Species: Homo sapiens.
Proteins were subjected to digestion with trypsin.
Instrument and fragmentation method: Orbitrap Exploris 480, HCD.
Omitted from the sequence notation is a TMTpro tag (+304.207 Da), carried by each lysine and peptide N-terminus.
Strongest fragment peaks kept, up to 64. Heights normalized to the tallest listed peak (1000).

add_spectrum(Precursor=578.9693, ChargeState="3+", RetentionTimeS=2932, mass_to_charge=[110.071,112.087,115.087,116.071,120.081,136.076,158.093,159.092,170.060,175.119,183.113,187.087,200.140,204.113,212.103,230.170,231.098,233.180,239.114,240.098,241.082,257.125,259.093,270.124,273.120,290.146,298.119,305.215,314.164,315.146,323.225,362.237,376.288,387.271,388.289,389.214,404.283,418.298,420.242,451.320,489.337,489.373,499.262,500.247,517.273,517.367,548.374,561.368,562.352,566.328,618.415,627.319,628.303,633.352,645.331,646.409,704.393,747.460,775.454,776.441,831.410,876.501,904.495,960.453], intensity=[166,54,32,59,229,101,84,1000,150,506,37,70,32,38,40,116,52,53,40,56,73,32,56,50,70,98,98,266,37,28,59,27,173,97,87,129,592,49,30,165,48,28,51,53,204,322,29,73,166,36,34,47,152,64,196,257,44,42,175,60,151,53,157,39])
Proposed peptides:
* VIEEEWQQVDR: high, 99%
Modifications: only the fixed ones | Backbone bonds with an ion: 10 of 10 | Taxon: Homo sapiens | Precursor neutral mass: 1733.886 Da
Fragment ions: 159.092 imm W | 404.283 b1 | 175.119 y1 | 517.367 b2 | 305.215 whole tag | 646.409 b3 | 517.273 y4 | 645.331 y5 | 775.454 b4 | 376.288 a1 | 904.495 b5 | 628.303 y5-NH3 | 831.410 y6 | 389.214 y3 | 290.146 y2 | 158.093 y1-NH3 | 241.082 internal-EE-H2O | 273.120 y2-NH3 | 259.093 internal-EE | 112.087 imm R-NH3 | 876.501 a5 | 500.247 y4-NH3 | 231.098 internal-EE-CO | 499.262 y4-H2O | 627.319 y5-H2O | 747.460 a4 | 960.453 y7 | 314.164 y5-H2O 2+ | 618.415 a3 | 257.125 internal-QQ | 489.373 a2 | 315.146 internal-WQ